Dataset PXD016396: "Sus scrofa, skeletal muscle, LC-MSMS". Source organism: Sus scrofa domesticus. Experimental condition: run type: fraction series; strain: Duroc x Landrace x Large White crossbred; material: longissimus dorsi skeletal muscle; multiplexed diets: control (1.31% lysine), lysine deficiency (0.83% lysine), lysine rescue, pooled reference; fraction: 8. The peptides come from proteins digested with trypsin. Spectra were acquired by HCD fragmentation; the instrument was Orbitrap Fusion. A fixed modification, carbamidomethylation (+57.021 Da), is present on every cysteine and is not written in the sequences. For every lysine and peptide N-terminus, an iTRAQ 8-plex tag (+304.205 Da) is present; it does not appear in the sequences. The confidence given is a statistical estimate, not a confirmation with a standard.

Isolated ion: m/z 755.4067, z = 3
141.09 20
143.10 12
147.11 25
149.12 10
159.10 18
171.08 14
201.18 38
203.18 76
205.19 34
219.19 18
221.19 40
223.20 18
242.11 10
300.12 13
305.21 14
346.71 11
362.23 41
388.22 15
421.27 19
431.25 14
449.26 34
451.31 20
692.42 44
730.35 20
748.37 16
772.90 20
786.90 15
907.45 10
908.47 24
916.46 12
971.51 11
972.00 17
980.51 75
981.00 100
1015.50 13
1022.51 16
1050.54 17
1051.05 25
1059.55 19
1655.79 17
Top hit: GSP(+15.99)GEAGRP(+15.99)GEAGLP(+15.99)GAK
Match confidence: 40%
Alternative assignments: nothing close
Measured neutral mass: 2263.198 Da
Peak labels:
141.09 20 unknown
143.10 12 unknown
147.11 25 unknown
149.12 10 unknown
159.10 18 unknown
171.08 14 unknown
201.18 38 unknown
203.18 76 unknown
205.19 34 unknown
219.19 18 unknown
221.19 40 unknown
223.20 18 unknown
242.11 10 int P(+15.99)GA
300.12 13 int P(+15.99)GE
305.21 14 unknown
346.71 11 y4++
362.23 41 b1
388.22 15 unknown
421.27 19 a2
431.25 14 b2-H2O
449.26 34 b2
451.31 20 y1
692.42 44 y4
730.35 20 b13++
748.37 16 b5
772.90 20 unknown
786.90 15 b14++
907.45 10 b17++
908.47 24 y16++
916.46 12 unknown
971.51 11 unknown
972.00 17 unknown
980.51 75 unknown
981.00 100 unknown
1015.50 13 b8-NH3
1022.51 16 unknown
1050.54 17 unknown
1051.05 25 unknown
1059.55 19 unknown
1655.79 17 unknown